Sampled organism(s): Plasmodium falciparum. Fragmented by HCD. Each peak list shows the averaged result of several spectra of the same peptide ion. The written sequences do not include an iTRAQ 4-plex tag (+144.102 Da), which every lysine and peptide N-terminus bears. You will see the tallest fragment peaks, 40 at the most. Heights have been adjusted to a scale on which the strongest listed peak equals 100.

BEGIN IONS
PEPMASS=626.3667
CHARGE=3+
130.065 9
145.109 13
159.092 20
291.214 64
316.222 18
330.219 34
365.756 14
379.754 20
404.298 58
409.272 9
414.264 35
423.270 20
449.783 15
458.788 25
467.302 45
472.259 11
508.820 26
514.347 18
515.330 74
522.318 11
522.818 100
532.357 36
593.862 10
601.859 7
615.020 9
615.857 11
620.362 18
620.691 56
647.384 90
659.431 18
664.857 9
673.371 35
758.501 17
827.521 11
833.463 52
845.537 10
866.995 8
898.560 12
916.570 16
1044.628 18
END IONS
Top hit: IKEVSAQWDQLK
Reliability: 99%
PTMs: only the fixed ones; Formula: C77[13C]9H141N20[15N]3O23; Order taken from the database: I1-E3
Fragment ions:
b7^2+: 522.82
y4: 647.38
y3-NH3: 515.33
y1: 291.21
y2: 404.30
precursor-NH3^3+: 620.69
y5: 833.46
y3: 532.36
b5-H2O^2+: 414.26
b9^2+: 673.37
b3^2+: 330.22
b6^2+: 458.79
imm W: 159.09
b5^2+: 423.27
b4^2+: 379.75
b7: 1044.63
b3: 659.43
precursor-H2O^3+: 620.36
y3-H2O: 514.35
b4: 758.50
b6: 916.57
b6-H2O^2+: 449.78
tag ion: 145.11
b6-H2O: 898.56
b8^2+: 615.86
b5-H2O: 827.52
y6-H2O^2+: 472.26
b5: 845.54
b9-NH3^2+: 664.86